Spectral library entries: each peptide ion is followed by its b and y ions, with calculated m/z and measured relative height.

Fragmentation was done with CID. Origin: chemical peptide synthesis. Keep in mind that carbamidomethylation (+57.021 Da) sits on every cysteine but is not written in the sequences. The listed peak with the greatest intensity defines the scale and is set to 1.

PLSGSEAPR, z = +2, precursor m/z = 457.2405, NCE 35
175.119 = 0.03 [y1]
211.144 = 0.18 [b2]
272.172 = 0.03 [y2]
298.176 = 0.06 [b3]
343.209 = 0.11 [y3]
352.172 = 0.01 [y7++]
355.198 = 0.02 [b4]
408.714 = 0.02 [y8++]
442.230 = 0.04 [b5]
472.251 = 0.04 [y4]
559.283 = 0.05 [y5]
571.272 = 0.03 [b6]
616.305 = 0.14 [y6]
642.309 = 0.01 [b7]
703.337 = 1.00 [y7]
816.421 = 0.08 [y8]

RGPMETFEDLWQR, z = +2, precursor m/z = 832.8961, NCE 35
303.178 = 0.02 [y2]
442.223 = 0.03 [b4]
474.716 = 0.02 [b8++]
489.257 = 0.03 [y3]
532.229 = 0.02 [b9++]
571.266 = 0.08 [b5]
588.771 = 0.04 [b10++]
602.341 = 0.88 [y4]
612.288 = 0.02 [y9++]
672.313 = 0.03 [b6]
677.808 = 0.01 [y10++]
681.811 = 0.04 [b11++]
717.368 = 0.14 [y5]
726.335 = 0.02 [y11++]
745.840 = 0.03 [b12++]
754.846 = 0.03 [y12++]
819.382 = 0.05 [b7]
846.410 = 0.02 [y6]
948.424 = 0.11 [b8]
993.479 = 0.05 [y7]
1063.451 = 1.00 [b9]
1094.526 = 0.13 [y8]
1176.535 = 0.14 [b10]
1223.569 = 0.03 [y9]
1354.610 = 0.01 [y10]
1362.615 = 0.09 [b11]
1451.662 = 0.04 [y11]
1490.673 = 0.12 [b12]
1508.684 = 0.08 [y12]

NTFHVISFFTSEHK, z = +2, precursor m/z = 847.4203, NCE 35
284.172 = 0.05 [y2]
363.166 = 0.02 [b3]
413.214 = 0.02 [y3]
491.735 = 0.01 [y8++]
500.246 = 0.36 [y4]
547.277 = 0.02 [b9++]
548.277 = 0.01 [y9++]
597.801 = 0.03 [b10++]
599.294 = 0.55 [b5]
601.294 = 0.15 [y5]
641.317 = 0.02 [b11++]
666.341 = 0.40 [y11++]
705.838 = 0.02 [b12++]
712.378 = 0.33 [b6]
739.875 = 0.35 [y12++]
748.362 = 0.19 [y6]
774.367 = 0.29 [b13++]
790.399 = 0.07 [y13++]
799.410 = 0.13 [b7]
895.431 = 0.18 [y7]
946.478 = 0.09 [b8]
982.463 = 0.68 [y8]
1093.547 = 0.11 [b9]
1095.547 = 1.00 [y9]
1194.615 = 0.51 [y10]
1281.626 = 0.02 [b11]
1331.674 = 0.23 [y11]
1410.669 = 0.11 [b12]
1547.728 = 0.03 [b13]

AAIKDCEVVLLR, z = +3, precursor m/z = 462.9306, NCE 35
143.081 = 0.03 [b2]
175.119 = 0.03 [y1]
201.147 = 0.04 [y3++]
250.681 = 0.16 [y4++]
256.166 = 0.04 [b3]
288.203 = 0.20 [y2]
300.216 = 0.11 [y5++]
330.163 = 0.03 [b6++]
364.737 = 0.01 [y6++]
384.261 = 0.02 [b4]
394.684 = 0.26 [b7++]
401.287 = 0.94 [y3]
444.752 = 0.86 [y7++]
493.752 = 0.41 [b9++]
499.287 = 0.02 [b5]
500.355 = 1.00 [y4]
502.266 = 0.05 [y8++]
550.294 = 0.19 [b10++]
566.313 = 0.13 [y9++]
599.424 = 0.17 [y5]
606.836 = 0.03 [b11++]
622.855 = 0.94 [y10++]
658.374 = 0.11 [y11++]
659.318 = 0.03 [b6]
788.361 = 0.31 [b7]
887.429 = 0.21 [b8]
888.497 = 0.09 [y7]
986.498 = 0.03 [b9]

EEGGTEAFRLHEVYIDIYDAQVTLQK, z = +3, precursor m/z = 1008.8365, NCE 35
388.255 = 0.05 [y3]
474.183 = 0.02 [b5]
489.303 = 0.17 [y4]
545.762 = 0.02 [b10++]
588.372 = 0.07 [y5]
589.824 = 0.03 [y10++]
603.226 = 0.02 [b6]
614.291 = 0.10 [b11++]
647.338 = 0.01 [y11++]
678.813 = 0.16 [b12++]
716.430 = 0.10 [y6]
728.347 = 0.58 [b13++]
785.412 = 0.04 [y13++]
787.467 = 0.27 [y7]
809.878 = 0.58 [b14++]
821.331 = 0.03 [b8]
834.946 = 0.04 [y14++]
866.420 = 0.59 [b15++]
899.467 = 0.05 [y15++]
902.494 = 0.33 [y8]
923.934 = 1.00 [b16++]
967.997 = 0.08 [y16++]
977.432 = 0.28 [b9]
980.476 = 0.88 [b17++]
1024.539 = 0.03 [y17++]
1062.008 = 0.34 [b18++]
1065.557 = 0.59 [y9]
1090.516 = 0.09 [b10]
1102.589 = 0.04 [y18++]
1119.521 = 0.28 [b19++]
1155.040 = 0.08 [b20++]
1176.123 = 0.05 [y19++]
1178.642 = 0.24 [y10]
1211.642 = 0.11 [y20++]
1219.069 = 0.06 [b21++]
1227.575 = 0.05 [b11]
1268.603 = 0.38 [b22++]
1276.163 = 0.09 [y21++]
1293.668 = 0.49 [y11]
1319.127 = 0.08 [b23++]
1326.687 = 0.02 [y22++]
1355.198 = 0.02 [y23++]
1356.618 = 0.05 [b12]
1375.669 = 0.16 [b24++]
1383.708 = 0.07 [y24++]
1406.753 = 0.17 [y12]
1439.698 = 0.13 [b25++]
1448.230 = 0.01 [y25++]
1455.686 = 0.05 [b13]
1569.816 = 0.12 [y13]
1668.884 = 0.04 [y14]
1797.927 = 0.03 [y15]

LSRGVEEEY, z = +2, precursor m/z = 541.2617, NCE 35
182.081 = 0.35 [y1]
201.123 = 0.01 [b2]
311.124 = 0.09 [y2]
321.682 = 0.02 [b6++]
357.224 = 0.54 [b3]
386.203 = 0.06 [b7++]
414.246 = 0.02 [b4]
440.166 = 0.07 [y3]
441.204 = 0.03 [y7++]
450.725 = 0.88 [b8++]
484.720 = 0.19 [y8++]
513.314 = 0.35 [b5]
569.209 = 0.07 [y4]
642.357 = 0.40 [b6]
725.299 = 0.03 [y6]
771.400 = 0.53 [b7]
881.400 = 0.05 [y7]
900.442 = 1.00 [b8]
968.432 = 0.04 [y8]

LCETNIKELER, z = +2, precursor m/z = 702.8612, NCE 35
274.122 = 0.19 [b2]
304.162 = 0.06 [y2]
403.165 = 0.10 [b3]
417.246 = 0.32 [y3]
451.259 = 0.02 [y7++]
501.783 = 0.13 [y8++]
504.212 = 0.05 [b4]
546.288 = 0.49 [y4]
566.304 = 0.34 [y9++]
615.805 = 0.01 [b10++]
618.255 = 0.12 [b5]
646.319 = 1.00 [y10++]
674.383 = 0.78 [y5]
731.339 = 0.20 [b6]
787.467 = 0.28 [y6]
859.434 = 0.03 [b7]
901.510 = 0.33 [y7]
988.477 = 0.15 [b8]
1002.558 = 0.60 [y8]
1101.561 = 0.07 [b9]
1131.600 = 0.66 [y9]
1230.604 = 0.15 [b10]
1291.631 = 0.02 [y10]

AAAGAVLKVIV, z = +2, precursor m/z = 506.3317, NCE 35
231.170 = 0.08 [y2]
330.239 = 0.01 [y3]
342.177 = 0.06 [b5]
391.250 = 0.15 [b9++]
435.295 = 0.05 [y9++]
441.246 = 0.09 [b6]
447.792 = 1.00 [b10++]
458.334 = 0.05 [y4]
470.813 = 0.02 [y10++]
554.330 = 0.07 [b7]
571.418 = 0.09 [y5]
670.486 = 0.07 [y6]
682.425 = 0.05 [b8]
741.523 = 0.01 [y7]
781.493 = 0.65 [b9]
798.545 = 0.02 [y8]
869.582 = 0.02 [y9]
894.577 = 0.30 [b10]

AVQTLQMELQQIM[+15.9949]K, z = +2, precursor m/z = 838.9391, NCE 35
294.148 = 0.20 [y2]
299.171 = 0.05 [b3]
400.219 = 0.11 [b4]
407.232 = 0.27 [y3]
453.242 = 0.07 [y7++]
513.303 = 0.30 [b5]
518.762 = 0.19 [y8++]
535.291 = 0.75 [y4]
582.791 = 0.02 [y9++]
639.333 = 0.01 [y10++]
641.362 = 0.22 [b6]
663.349 = 0.67 [y5]
689.857 = 0.03 [y11++]
753.886 = 0.29 [y12++]
772.402 = 0.35 [b7]
776.433 = 0.58 [y6]
803.421 = 0.05 [y13++]
901.445 = 0.40 [b8]
905.476 = 0.55 [y7]
1014.529 = 0.74 [b9]
1036.517 = 0.68 [y8]
1142.587 = 0.76 [b10]
1164.575 = 1.00 [y9]
1270.646 = 0.45 [b11]
1277.659 = 0.13 [y10]
1378.707 = 0.19 [y11]
1383.730 = 0.54 [b12]
1506.766 = 0.01 [y12]
1530.766 = 0.37 [b13]